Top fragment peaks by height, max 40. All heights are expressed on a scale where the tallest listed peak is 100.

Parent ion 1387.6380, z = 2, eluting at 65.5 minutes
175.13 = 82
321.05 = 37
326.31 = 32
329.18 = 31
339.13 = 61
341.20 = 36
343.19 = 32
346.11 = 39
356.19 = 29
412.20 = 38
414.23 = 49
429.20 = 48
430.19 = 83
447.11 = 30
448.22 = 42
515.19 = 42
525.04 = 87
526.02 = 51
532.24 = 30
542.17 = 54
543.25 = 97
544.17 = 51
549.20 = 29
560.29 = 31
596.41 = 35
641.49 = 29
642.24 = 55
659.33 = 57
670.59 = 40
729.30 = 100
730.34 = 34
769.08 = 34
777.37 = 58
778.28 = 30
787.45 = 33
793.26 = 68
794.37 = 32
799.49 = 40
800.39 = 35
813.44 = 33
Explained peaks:
543.25: b5-NH3
430.19: y3-H2O or b4-NH3
175.13: y1
777.37: y6
659.33: b6
642.24: b6-NH3
429.20: b4-H2O
448.22: y3
346.11: b3
787.45: b7
560.29: b5
447.11: b4
778.28: y6 13C
532.24: a5 or y4-NH3
549.20: y4
641.49: b6-H2O
Putative peptide: QGC[+57.0215]TIVQPLDM[+15.9949]EVGAGTSHPMTC[+57.0215]LR
Probability: 80%
Alternative assignments: QGC[+57.0215]TIVQPLDMEVGAGTSHPM[+15.9949]TC[+57.0215]LR (10%)
Precursor neutral mass: 2773.261 Da

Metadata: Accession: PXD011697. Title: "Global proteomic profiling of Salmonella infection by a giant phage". Organism(s): Salmonella phage SPN3US. Conditions of this sample: material: cells; medium: M9CA medium with glucose. The peptides come from proteins digested with trypsin. Measured on Orbitrap Fusion Lumos. Fragment m/z values are accurate only to about 0.5.